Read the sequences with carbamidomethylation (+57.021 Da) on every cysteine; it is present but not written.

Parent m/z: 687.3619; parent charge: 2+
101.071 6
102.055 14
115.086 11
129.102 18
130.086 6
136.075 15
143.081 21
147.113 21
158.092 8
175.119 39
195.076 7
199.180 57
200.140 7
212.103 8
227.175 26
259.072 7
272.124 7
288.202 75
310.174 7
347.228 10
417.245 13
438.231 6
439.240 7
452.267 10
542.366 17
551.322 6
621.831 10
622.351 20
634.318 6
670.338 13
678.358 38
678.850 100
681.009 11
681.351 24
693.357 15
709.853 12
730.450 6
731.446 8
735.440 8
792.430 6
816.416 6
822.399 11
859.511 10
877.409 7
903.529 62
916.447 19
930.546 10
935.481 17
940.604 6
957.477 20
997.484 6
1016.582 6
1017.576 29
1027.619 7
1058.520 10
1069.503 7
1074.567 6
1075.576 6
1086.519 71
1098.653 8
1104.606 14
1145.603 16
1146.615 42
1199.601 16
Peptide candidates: {"NPARLEFEELR": "99%"}
Elemental formula: C60H96N18O19; Monoisotopic mass: 1372.7099 Da; Error: -0.5 ppm; Bond coverage: 7 of 10; Protein: DNA-directed RNA polymerase subunit beta' (rpoC, A0A139L2T7); Location: 955-965; Observed mass: 1372.709 Da; Residues the ladder does not order: N1-P2, A3-R4, F7-E8
Peaks accounted for: 102.06 imm(E) | 158.09 y_1-NH3 | 175.12 y_1 | 195.08 b_2-NH3 | 212.10 b_2 | 288.20 y_2 | 417.25 y_3 | 439.24 b_4 | 621.83 y_10-NH3 2+ | 678.36 precursor-H2O 2+ | 678.85 precursor-NH3 2+ | 693.36 y_5 | 822.40 y_6 | 935.48 y_7 | 957.48 b_8 | 1058.52 a_9 | 1086.52 b_9 | 1145.60 y_9-NH3 | 1199.60 b_10

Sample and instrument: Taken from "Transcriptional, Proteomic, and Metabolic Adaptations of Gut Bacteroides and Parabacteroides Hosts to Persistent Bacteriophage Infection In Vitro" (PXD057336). Proteolysis was carried out with trypsin. Instrument: Orbitrap Exploris 480; fragmentation: HCD.